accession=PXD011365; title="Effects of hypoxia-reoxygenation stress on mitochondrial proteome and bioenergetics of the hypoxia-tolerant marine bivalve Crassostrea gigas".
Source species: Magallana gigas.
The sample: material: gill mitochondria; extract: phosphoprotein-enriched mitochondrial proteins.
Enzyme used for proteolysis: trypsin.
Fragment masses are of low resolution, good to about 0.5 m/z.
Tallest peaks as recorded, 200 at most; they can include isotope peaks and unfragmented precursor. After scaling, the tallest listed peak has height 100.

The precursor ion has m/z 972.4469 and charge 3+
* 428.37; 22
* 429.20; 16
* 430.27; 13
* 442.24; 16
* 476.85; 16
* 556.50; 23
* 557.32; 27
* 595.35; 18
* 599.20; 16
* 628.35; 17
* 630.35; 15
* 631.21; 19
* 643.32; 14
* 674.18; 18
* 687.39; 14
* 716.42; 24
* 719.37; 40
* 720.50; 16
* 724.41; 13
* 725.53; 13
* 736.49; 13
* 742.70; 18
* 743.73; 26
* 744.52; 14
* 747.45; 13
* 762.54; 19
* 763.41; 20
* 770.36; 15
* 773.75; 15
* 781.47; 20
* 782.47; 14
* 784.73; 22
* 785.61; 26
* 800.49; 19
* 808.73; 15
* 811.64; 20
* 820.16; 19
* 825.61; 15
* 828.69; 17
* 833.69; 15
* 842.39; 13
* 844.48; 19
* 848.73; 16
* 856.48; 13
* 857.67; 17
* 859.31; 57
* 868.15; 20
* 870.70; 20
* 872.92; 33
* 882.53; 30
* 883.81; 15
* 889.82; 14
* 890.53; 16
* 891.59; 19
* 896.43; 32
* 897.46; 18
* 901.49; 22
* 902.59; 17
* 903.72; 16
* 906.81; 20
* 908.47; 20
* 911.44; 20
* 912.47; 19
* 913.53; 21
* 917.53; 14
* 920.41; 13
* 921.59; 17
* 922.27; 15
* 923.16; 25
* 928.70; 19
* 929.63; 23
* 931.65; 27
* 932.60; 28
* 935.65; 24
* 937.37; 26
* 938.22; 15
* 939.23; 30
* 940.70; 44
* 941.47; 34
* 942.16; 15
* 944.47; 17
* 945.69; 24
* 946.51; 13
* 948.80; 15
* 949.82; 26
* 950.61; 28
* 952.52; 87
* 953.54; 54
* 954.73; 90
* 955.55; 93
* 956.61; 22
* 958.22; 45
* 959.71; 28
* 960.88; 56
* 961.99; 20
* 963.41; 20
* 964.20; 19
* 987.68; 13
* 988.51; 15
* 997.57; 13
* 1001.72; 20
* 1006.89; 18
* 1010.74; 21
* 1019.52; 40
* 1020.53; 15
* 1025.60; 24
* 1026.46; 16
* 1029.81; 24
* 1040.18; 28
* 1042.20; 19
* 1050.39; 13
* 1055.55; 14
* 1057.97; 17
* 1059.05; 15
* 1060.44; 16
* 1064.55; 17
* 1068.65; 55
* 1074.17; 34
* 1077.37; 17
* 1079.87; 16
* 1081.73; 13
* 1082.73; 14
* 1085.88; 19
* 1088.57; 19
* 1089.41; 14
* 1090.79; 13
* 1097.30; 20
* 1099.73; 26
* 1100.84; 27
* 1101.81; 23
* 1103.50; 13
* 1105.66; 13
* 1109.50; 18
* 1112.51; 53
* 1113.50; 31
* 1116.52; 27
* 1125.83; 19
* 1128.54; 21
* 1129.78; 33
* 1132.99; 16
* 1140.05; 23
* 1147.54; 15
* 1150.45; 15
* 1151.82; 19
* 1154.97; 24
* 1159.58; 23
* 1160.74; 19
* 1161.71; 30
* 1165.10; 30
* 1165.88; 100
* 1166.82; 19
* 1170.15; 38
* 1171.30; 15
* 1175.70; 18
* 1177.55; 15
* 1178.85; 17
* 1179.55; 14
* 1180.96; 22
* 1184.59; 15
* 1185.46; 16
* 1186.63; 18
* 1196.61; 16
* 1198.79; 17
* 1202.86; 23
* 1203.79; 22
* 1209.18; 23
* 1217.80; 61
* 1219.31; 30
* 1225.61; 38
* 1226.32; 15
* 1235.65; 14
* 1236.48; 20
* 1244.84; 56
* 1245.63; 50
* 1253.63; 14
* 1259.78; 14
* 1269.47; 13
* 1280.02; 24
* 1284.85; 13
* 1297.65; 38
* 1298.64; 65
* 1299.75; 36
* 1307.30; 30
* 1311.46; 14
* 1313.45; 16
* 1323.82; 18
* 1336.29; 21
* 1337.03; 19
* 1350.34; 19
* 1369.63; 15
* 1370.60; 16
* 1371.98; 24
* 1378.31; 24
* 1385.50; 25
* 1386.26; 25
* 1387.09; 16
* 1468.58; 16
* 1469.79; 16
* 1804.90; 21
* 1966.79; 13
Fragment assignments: 428.37: y_4, 952.52: y_9, 1112.51: y_10, 1259.78: y_11, 724.41: y_13(2+), 1804.90: y_16, 931.65: y_17(2+), 1010.74: y_19(2+), 1196.61: y_22(2+), 595.35: b_6, 781.47: b_7, 896.43: b_8, 1369.63: b_13, 1468.58: b_14, 785.61: b_15(2+), 1244.84: b_23(2+), 897.46: b_8 isotope, 953.54: y_9 isotope, 1113.50: y_10 isotope, 1370.60: b_13 isotope
Proposed peptide: GVFYGAWDGTGEEVTSFC(cam)PANNQPIAK
Assignment confidence: 0.90
Precursor error: -1.5 ppm | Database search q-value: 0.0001 | Residues whose order the peaks leave open: G1-G5, G9-T10, P19-Q23, P24-K27